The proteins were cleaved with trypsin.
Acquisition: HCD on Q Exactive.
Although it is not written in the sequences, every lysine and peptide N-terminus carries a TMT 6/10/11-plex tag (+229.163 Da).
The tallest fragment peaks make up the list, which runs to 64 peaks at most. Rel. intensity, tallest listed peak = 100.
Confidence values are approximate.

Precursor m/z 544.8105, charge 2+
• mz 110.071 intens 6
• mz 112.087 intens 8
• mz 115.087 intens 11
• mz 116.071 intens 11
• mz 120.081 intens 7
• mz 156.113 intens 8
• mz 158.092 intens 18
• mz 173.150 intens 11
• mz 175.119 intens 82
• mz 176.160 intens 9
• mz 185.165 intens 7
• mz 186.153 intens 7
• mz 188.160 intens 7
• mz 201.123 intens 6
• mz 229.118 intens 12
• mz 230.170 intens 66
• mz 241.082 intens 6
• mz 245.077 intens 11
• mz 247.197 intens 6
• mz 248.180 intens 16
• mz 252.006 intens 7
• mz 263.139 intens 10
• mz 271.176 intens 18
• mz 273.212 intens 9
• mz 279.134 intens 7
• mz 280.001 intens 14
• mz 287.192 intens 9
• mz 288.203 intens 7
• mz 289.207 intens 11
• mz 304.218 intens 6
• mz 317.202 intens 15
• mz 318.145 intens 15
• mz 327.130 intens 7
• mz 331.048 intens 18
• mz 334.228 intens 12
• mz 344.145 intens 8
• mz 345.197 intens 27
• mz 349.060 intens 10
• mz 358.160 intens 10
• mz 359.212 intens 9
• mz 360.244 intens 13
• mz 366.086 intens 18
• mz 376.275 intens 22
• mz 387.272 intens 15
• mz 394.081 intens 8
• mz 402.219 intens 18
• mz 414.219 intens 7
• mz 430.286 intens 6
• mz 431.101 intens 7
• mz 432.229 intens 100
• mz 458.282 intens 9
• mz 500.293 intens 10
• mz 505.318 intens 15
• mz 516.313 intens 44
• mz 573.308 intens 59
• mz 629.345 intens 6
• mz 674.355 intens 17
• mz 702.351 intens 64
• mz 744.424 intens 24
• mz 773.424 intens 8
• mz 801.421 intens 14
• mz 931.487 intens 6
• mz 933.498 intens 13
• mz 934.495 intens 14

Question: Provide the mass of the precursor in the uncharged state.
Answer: Neutral mass: 1087.606 Da; formula: (m/z − 1.00728) × 2.

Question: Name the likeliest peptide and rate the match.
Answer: DIDEVIR, 0.98

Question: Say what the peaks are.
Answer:
immonium R-NH3: 112.087
y1-NH3: 158.092
y1: 175.119
cleaved tag: 230.170
y2-NH3: 271.176
y2: 288.203
a1: 317.202
int DEV: 344.145
b1: 345.197
int IDE: 358.160
y3: 387.272
a2: 430.286
b2: 458.282
y4: 516.313
b3: 573.308
a4: 674.355
b4: 702.351
y6: 744.424
a5: 773.424
b5: 801.421

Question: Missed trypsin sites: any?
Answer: No missed cleavages.

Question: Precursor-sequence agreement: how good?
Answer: The calculated m/z equals 544.8111; accordingly, the error equals -1.1 ppm.

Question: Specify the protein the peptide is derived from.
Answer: aldehyde dehydrogenase (NAD(+)) (KIW84_041810, A0A9D4XAY2, Pisum sativum), residues 455 to 461; number of other genes with the same peptide: 1.

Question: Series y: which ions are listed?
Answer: y1, y2, y3, y4 and y6.